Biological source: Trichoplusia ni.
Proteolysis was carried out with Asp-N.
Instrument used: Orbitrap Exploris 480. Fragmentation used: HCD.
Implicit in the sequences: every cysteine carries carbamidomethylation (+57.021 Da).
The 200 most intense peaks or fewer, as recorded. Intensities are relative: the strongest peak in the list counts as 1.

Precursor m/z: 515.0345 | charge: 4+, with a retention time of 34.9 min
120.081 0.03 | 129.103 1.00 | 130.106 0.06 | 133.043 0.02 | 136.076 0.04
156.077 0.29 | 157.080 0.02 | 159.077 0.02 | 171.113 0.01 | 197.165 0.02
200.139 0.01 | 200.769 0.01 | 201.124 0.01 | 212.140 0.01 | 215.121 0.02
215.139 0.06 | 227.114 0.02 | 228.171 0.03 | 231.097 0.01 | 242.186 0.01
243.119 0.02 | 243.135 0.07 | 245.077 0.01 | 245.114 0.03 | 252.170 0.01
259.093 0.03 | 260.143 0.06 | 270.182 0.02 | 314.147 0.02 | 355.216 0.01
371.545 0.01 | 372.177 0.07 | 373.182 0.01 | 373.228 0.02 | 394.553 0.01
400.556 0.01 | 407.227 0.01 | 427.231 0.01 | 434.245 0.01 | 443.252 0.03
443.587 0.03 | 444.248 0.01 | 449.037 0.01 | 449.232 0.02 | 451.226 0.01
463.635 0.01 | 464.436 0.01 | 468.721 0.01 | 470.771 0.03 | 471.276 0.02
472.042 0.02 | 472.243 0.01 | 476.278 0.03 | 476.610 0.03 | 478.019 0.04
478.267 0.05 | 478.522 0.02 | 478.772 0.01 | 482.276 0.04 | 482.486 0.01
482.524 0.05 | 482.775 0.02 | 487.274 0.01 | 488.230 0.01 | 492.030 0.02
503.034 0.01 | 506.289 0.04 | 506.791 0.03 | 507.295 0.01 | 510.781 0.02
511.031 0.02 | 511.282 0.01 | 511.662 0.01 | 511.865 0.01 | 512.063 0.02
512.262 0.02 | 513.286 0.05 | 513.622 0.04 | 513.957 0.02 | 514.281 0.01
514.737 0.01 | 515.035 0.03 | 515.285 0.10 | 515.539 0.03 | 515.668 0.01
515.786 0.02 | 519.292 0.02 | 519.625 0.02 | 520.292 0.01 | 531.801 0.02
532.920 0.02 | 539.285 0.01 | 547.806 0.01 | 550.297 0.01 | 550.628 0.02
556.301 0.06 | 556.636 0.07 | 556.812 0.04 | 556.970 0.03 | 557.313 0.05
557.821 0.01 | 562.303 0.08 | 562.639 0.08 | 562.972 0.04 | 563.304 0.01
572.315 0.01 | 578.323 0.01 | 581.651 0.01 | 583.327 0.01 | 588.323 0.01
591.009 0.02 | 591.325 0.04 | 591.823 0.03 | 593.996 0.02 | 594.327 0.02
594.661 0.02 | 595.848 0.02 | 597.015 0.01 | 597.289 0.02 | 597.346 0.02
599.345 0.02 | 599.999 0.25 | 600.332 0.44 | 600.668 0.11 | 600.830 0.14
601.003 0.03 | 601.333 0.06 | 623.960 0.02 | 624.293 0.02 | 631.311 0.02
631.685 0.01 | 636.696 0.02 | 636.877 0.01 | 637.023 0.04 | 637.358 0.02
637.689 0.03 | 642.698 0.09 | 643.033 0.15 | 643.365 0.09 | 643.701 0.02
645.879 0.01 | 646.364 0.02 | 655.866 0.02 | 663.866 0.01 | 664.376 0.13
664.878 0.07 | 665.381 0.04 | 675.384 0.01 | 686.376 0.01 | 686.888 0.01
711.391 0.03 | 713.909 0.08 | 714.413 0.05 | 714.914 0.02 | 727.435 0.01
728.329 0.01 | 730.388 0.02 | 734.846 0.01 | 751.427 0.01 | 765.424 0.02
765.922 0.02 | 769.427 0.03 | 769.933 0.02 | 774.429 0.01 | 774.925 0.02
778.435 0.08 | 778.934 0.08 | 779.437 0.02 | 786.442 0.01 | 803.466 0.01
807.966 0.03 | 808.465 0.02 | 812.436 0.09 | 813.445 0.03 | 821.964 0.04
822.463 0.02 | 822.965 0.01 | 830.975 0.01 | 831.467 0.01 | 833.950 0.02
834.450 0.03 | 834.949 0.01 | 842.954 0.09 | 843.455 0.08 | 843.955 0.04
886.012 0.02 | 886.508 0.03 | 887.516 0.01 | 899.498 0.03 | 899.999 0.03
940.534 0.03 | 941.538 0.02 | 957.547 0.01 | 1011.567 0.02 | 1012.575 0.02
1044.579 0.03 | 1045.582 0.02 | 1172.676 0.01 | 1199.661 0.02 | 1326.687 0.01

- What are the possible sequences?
    MKIEEVKSTAKTQRISAH | 99%

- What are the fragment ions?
  156.077 y1, 157.080 y1 iso1, 159.077 internal-SA, 200.139 internal-AK, 201.124 internal-IS, 215.139 internal-IE-CO, 227.114 y2, 228.171 internal-VK, 231.097 internal-EE-CO, 242.186 internal-KI, 243.119 b2-NH3, 243.135 internal-IE, 259.093 internal-EE, 260.143 b2, 314.147 y3, 355.216 b3-H2O, 371.545 y10(3+), 372.177 internal-IEE, 373.182 internal-IEE iso1, 373.228 b3, 400.556 y11(3+), 427.231 y4, 443.252 y12(3+), 443.587 y12(3+) iso1, 444.248 internal-EVKS, 470.771 y8(2+), 471.276 y8(2+) iso1, 476.278 y13(3+), 476.610 y13(3+) iso1, 482.276 y17(4+), 482.524 y17(4+) iso1, 482.775 y17(4+) iso2, 506.289 y9(2+), 506.791 y9(2+) iso1, 507.295 y9(2+) iso2, 510.781 p-NH3(4+), 511.031 p-NH3(4+) iso1, 511.282 p-NH3(4+) iso2, 515.035 p(4+), 519.292 y14(3+), 519.625 y14(3+) iso1, 547.806 y10-H2O(2+), 550.297 b10-H2O(2+), 556.812 y10(2+), 557.313 y10(2+) iso1, 562.303 y15(3+), 562.639 y15(3+) iso1, 562.972 y15(3+) iso2, 563.304 y15(3+) iso3, 583.327 y5, 591.325 y11-H2O(2+), 591.823 y11-H2O(2+) iso1, 599.999 y16(3+), 600.332 y11(2+), 600.830 y11(2+) iso1, 601.333 y11(2+) iso2, 631.311 b5, 642.698 y17(3+), 643.033 y17(3+) iso1, 643.365 y17(3+) iso2, 643.701 y17(3+) iso3, 655.866 y12-NH3(2+), 664.376 y12(2+), 664.878 y12(2+) iso1, 665.381 y12(2+) iso2, 686.376 p(3+), 711.391 y6, 713.909 y13(2+), 714.413 y13(2+) iso1, 714.914 y13(2+) iso2, 730.388 b6, 769.427 y14-H2O(2+), 769.933 y14-H2O(2+) iso1, 778.435 y14(2+), 778.934 y14(2+) iso1, 779.437 y14(2+) iso2, 812.436 y7, 813.445 y7 iso1, 833.950 y15-H2O(2+), 834.450 y15-NH3(2+), 834.949 y15-NH3(2+) iso1, 842.954 y15(2+), 843.455 y15(2+) iso1, 843.955 y15(2+) iso2, 899.498 y16(2+), 899.999 y16(2+) iso1, 940.534 y8, 941.538 y8 iso1, 1011.567 y9, 1012.575 y9 iso1, 1199.661 y11